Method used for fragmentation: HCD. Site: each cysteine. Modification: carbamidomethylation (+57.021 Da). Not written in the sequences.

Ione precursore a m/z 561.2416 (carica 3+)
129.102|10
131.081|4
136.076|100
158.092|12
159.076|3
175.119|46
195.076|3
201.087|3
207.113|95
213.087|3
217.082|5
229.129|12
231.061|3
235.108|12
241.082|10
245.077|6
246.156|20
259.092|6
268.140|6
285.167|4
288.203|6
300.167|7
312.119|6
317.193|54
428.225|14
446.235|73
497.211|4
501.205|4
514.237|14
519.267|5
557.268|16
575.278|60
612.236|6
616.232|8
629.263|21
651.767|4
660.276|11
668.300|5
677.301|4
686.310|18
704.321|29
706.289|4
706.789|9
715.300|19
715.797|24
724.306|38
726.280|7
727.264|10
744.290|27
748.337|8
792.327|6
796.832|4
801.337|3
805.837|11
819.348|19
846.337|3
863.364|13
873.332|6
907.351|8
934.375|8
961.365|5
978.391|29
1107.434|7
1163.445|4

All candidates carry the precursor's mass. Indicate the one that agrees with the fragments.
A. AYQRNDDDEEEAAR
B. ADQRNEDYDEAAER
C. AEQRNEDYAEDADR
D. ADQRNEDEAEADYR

Candidate A. b and y ions matched in the spectrum: 18 for A, 6 for B, 3 for C and 3 for D.

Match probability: 99%
Assigned peaks: immonium Y 136.076; a_2 207.113; y_4 446.235; y_5 575.278; y_3 317.193; y_1 175.119; y_12++ 724.306; b_8 978.391; y_6 704.321; y_12-NH3++ 715.797; y_2 246.156; y_7 819.348; y_12-H2O++ 715.300; y_6-H2O 686.310; y_5-H2O 557.268; y_4-H2O 428.225; int. QRND 514.237; b_7 863.364; y_2-NH3 229.129; b_2 235.108; y_1-NH3 158.092; y_11++ 660.276; y_13++ 805.837; int. EE-H2O 241.082; b_6 748.337; y_8 934.375; b_9 1107.434; y_3-NH3 300.167; int. EE 259.092; int. DE 245.077; b_4 519.267; int. DE-CO 217.082; b_8-NH3 961.365; int. RNDD 501.205; int. QR 285.167; y_11-NH3++ 651.767; y_13-H2O++ 796.832; y_10 1163.445; y_7-H2O 801.337; b_7-NH3 846.337; int. EA 201.087; int. DD 231.061